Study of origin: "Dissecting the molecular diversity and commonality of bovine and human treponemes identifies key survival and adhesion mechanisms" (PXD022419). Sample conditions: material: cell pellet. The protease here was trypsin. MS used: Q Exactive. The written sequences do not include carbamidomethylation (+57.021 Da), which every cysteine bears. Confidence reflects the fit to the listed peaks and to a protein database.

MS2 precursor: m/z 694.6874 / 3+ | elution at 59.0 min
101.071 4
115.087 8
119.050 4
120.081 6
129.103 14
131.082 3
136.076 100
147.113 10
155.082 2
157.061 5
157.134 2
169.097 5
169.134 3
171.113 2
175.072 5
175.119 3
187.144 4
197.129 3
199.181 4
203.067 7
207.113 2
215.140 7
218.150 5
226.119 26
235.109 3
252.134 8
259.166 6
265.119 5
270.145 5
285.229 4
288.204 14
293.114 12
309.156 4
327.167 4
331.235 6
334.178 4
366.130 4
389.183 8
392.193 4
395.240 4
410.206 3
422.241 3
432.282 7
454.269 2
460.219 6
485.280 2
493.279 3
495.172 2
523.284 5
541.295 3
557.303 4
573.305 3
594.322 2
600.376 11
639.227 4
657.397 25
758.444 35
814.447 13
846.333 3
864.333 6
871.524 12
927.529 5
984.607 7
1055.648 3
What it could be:
#1 SDYEGSPQYALITGPATLAK [0.99]
PTMs: none
Chemical formula: C93H144N22O32
Theoretical neutral mass: 2081.0317 Da
Mass error: +4.2 ppm
Intensity explained: 75%
Bond coverage: 15 of 19
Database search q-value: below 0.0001
Fragment annotation: 101.07 imm Q; 129.10 y1-H2O; 136.08 imm Y; 147.11 y1; 155.08 internal GP; 169.10 internal PA; 175.07 a2; 187.14 internal IT-CO; 197.13 internal IT-H2O; 203.07 b2; 207.11 internal YA-CO; 215.14 internal IT; 218.15 y2; 226.12 internal PQ; 235.11 internal YA; 252.13 internal PAT-H2O; 265.12 internal YE-CO; 270.15 internal PAT; 293.11 internal YE; 327.17 internal TGPA; 331.24 y3; 366.13 b3; 389.18 internal PQY; 432.28 y4; 454.27 internal PATLA; 460.22 internal PQYA; 495.17 b4; 573.31 internal PQYAL; 600.38 y6; 639.23 b6; 657.40 y7; 758.44 y8; 846.33 b8-H2O; 864.33 b8; 871.52 y9; 984.61 y10; 1055.65 y11